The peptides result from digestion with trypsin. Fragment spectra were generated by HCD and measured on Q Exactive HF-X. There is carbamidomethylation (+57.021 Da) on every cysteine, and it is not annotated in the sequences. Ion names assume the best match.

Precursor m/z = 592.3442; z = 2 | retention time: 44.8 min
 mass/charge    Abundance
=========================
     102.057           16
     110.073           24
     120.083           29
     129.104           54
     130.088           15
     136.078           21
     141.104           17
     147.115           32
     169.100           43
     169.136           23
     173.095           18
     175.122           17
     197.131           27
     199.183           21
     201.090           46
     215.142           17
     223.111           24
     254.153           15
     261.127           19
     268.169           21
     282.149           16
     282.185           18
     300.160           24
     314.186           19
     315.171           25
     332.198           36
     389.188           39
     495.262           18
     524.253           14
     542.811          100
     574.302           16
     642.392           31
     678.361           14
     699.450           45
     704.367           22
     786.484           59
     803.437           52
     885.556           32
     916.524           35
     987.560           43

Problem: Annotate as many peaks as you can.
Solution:
| m/z | ion |
|---|---|
| 147.115 | y1 +K |
| 704.367 | y6 |
| 803.437 | y7 +V |
| 916.524 | y8 +I |
| 987.560 | y9 +A |
| 542.811 | y10^2 +P |
| 197.131 | b2 +VP |
| 268.169 | b3 +A |
| 129.104 | y1-18 |
| 130.088 | y1-17 |
| 169.136 | a2 |
| 282.185 | internal PAI |

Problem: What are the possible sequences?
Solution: VPAIVNQLSDK (prob. 0.99)

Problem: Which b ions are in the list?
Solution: b2 and b3.

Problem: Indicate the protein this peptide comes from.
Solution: DNA-binding protein Spo0J-like (noc, A0A1D2JYU8, Brochothrix thermosphacta), residues 101 to 111.

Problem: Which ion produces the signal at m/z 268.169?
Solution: m/z 268.169 is due to b3, that is, the first 3 residues (VPA), charge 1+.